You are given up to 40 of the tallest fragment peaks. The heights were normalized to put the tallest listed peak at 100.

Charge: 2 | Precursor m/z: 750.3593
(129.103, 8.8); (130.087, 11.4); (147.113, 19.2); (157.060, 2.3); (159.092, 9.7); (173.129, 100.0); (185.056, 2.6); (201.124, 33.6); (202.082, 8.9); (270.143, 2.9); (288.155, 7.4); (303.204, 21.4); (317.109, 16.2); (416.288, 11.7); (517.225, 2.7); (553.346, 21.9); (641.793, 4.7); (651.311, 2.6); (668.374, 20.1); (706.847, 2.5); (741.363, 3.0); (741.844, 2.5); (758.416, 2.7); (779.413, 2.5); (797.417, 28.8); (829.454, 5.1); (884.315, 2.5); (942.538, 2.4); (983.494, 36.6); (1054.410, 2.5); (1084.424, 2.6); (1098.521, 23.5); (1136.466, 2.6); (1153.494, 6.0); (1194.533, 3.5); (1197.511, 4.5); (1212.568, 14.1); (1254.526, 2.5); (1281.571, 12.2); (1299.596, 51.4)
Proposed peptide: SLSNDWEDHLGVK 99%
PTMs: none | Calculated mass: 1498.7052 Da | Error: -0.8 ppm | Explained intensity: 91% | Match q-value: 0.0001 | Measured neutral mass: 1498.704 Da | Order not shown by the fragments: none
Labelled peaks:
173.129  a_2
1299.596  y_11
983.494  y_8
201.124  b_2
797.417  y_7
1098.521  y_9
553.346  y_5
303.204  y_3
668.374  y_6
147.113  y_1
317.109  internal SND
1212.568  y_10
416.288  y_4
130.087  y_1-NH3
159.092  imm W
202.082  internal SN
129.103  y_1-H2O
288.155  b_3
641.793  y_11-NH3^2+
1197.511  b_10
741.363  prec-H2O^2+
270.143  b_3-H2O
517.225  b_5
1084.424  b_9
779.413  y_7-H2O
1254.526  b_11
741.844  prec-NH3^2+
706.847  y_12^2+

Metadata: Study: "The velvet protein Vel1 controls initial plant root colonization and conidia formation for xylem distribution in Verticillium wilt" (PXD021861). Taxon: Verticillium dahliae JR2. The sample: strain: JR2; material: mycelium; medium: potato dextrose medium; time: 72 h growth; extract: GFP-Trap affinity pull-down. Proteins were cut into peptides with trypsin. Measurements were performed with Q Exactive HF as the instrument. Fragment peaks have been charge-reduced to 1+ wherever their charge could be determined.